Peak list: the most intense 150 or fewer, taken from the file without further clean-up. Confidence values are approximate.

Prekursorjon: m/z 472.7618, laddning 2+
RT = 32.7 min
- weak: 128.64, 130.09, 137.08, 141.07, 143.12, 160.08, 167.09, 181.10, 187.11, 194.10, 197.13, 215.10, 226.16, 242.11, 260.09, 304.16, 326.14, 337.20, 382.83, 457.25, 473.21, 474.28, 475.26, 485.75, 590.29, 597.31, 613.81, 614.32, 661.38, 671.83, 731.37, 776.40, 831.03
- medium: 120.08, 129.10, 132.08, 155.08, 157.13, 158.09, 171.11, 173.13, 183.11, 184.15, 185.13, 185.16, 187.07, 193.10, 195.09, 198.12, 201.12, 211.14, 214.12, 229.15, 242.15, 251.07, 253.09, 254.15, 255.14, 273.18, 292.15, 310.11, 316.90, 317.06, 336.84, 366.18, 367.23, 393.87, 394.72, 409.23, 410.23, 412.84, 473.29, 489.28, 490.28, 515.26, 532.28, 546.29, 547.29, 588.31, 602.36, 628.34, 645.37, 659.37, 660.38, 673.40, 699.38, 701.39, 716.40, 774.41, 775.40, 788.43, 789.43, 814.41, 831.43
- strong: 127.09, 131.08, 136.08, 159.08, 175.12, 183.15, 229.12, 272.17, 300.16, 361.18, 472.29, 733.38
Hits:
1. LDALK(carb)GER: 0.90
Mods: carbamylation on K5
Molecular formula: C39H69N13O14
Calculated mass: 943.5087 Da
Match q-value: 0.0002
Organism: Salpingoeca rosetta
Precursor neutral mass: 943.509 Da
Stretches of unproven order: none
Assignments: 158.09 y1-NH3, 175.12 y1, 201.12 a2, 229.12 b2, 300.16 b3, 304.16 y2, 361.18 y3, 515.26 y4-NH3, 532.28 y4, 628.34 y5-NH3, 645.37 y5, 699.38 y6-NH3, 716.40 y6, 814.41 y7-NH3, 831.43 y7

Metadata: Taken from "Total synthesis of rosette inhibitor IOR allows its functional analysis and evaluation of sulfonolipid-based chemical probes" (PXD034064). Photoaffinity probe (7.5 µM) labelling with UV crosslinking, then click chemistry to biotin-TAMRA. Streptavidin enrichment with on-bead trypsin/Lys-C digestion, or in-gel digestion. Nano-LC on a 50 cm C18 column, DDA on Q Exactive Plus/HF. Proteolytic enzyme: trypsin.